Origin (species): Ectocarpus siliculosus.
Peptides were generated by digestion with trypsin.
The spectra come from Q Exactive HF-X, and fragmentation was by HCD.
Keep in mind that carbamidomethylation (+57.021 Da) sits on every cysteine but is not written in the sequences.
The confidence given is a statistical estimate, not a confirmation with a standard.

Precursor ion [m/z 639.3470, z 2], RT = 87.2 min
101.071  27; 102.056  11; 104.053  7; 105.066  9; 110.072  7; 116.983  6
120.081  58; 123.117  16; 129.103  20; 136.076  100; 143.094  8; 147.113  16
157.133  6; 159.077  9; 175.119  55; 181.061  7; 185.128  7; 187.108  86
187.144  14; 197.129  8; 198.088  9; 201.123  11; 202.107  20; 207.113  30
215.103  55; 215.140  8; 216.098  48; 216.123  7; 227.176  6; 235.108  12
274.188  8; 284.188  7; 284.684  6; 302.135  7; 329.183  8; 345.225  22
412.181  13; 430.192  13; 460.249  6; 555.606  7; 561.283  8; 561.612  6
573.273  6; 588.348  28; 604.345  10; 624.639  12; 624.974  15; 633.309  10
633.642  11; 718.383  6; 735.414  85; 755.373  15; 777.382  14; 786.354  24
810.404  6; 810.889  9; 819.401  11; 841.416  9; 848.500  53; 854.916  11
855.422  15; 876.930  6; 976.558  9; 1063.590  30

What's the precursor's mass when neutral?
Computed: 1276.679 Da. Method: (m/z − 1.00728) × 2.

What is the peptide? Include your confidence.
{"DVSQIFSNLVR": "99%"}

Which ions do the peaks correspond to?
101.071: Imm-Q, 120.081: Imm-F, 175.119: y1, 187.108: a2, 198.088: int(SQ-18), 207.113: int(FS-28), 215.103: b2, 216.098: int(SQ), 235.108: int(FS), 274.188: y2, 302.135: b3, 329.183: int(SQI), 412.181: b4-18, 430.192: b4, 588.348: y5, 718.383: y6-17, 735.414: y6, 777.382: b7, 848.500: y7, 976.558: y8, 1063.590: y9

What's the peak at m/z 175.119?
Peak at m/z 175.119, assigned y1: the last residue (R), charge 1+.

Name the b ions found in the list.
b2, b3, b4 and b7.

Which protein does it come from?
Mo25-like protein (Esi_0022_0178, D8LIL2), residues 87 to 97.

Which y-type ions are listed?
y1, y2, y5, y6, y7, y8 and y9.